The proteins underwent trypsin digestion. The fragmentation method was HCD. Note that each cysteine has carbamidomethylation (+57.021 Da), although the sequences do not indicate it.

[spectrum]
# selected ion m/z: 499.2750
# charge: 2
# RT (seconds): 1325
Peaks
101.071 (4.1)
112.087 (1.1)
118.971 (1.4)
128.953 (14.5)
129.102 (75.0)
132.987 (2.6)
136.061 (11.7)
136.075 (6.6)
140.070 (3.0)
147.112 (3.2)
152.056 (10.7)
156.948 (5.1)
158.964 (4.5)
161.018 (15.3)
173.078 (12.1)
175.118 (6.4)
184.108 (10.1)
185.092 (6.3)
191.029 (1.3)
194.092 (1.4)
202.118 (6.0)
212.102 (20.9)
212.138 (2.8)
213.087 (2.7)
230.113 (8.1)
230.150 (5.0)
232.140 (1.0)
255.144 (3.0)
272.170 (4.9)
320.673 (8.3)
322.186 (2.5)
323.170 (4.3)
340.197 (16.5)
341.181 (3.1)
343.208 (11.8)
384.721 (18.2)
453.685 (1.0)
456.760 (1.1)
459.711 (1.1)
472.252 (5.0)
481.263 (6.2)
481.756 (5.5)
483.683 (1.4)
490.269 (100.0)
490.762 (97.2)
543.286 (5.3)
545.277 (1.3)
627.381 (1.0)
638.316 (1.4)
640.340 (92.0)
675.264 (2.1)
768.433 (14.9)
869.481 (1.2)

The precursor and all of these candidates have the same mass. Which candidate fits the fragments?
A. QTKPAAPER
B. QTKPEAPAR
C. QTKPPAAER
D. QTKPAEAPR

Answer D: QTKPAEAPR.

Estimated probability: 99%
Fragment ions: [(101.071, "a1"), (112.087, "imm(R-17)"), (175.118, "y1"), (202.118, "a2"), (212.102, "b2-18"), (212.138, "int TK-18"), (213.087, "b2-17"), (230.113, "b2"), (230.150, "int TK"), (255.144, "y2-17"), (272.170, "y2"), (320.673, "y6^2+"), (340.197, "b3-18"), (341.181, "b3-17"), (343.208, "y3"), (384.721, "y7^2+"), (472.252, "y4"), (490.269, "precursor-18^2+"), (490.762, "precursor-17^2+"), (543.286, "y5"), (638.316, "b6-17"), (640.340, "y6"), (768.433, "y7"), (869.481, "y8")]